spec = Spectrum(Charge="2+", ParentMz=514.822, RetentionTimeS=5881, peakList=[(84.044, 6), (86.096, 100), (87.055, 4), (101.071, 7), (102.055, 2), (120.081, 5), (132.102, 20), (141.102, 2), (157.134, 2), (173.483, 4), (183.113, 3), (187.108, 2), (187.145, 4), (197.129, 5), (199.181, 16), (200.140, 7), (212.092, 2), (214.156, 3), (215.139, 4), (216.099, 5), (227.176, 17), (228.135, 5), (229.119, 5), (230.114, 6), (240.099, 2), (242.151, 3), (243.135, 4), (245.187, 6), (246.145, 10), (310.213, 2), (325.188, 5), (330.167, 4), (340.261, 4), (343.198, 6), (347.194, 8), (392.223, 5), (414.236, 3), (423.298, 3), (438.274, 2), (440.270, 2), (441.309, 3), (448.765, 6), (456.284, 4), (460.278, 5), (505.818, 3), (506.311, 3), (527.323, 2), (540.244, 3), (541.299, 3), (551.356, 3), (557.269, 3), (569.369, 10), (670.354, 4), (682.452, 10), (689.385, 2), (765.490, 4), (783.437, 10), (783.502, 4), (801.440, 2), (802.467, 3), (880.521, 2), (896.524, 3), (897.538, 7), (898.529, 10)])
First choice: ILLTQITNL [very high, 98%]
PTMs: none | Theoretical neutral mass: 1027.6277 Da | Bonds covered: 7 of 8 | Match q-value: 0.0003 | Protein's organism: Homo sapiens | Precursor neutral mass: 1027.629 Da | Residues the ladder does not order: none
Annotated peaks:
132.10	y1
246.15	y2
347.19	y3
460.28	y4
689.39	y6
802.47	y7
227.18	b2
340.26	b3
441.31	b4
569.37	b5
682.45	b6
783.50	b7
897.54	b8
228.14	y2-18
229.12	y2-17
330.17	y3-17
898.53	y8-17
423.30	b4-18
551.36	b5-18
765.49	b7-18
880.52	b8-17
199.18	a2
505.82	prec-18^2
506.31	prec-17^2
214.16	QI-28 internal
216.10	TN internal
230.11	TQ internal
242.15	QI internal
456.28	LLTQ internal
84.04	immonium Q-17
86.10	immonium L/I
87.06	immonium N
101.07	immonium Q
Probable co-eluting peptide: TLQALQQLL/2 at m/z 514.31, with b2 215.14, y2 245.19, b3 343.20, b4 414.24, b5 527.32, b7 783.44, b8 896.52

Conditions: The sample comes from Homo sapiens. Recorded for this sample: run type: fraction series; strain: SK-N-MC expressing HLA-A*02:01; material: cells; health: Ewing sarcoma; treatment: interferon gamma; dose: 100 IU/mL; time: 24 h; extract: HLA class I peptides (bb7.2 immunoprecipitation); fraction: 2. No enzymatic digestion preceded the measurement of these peptides. Data were collected with HCD fragmentation on Orbitrap Fusion.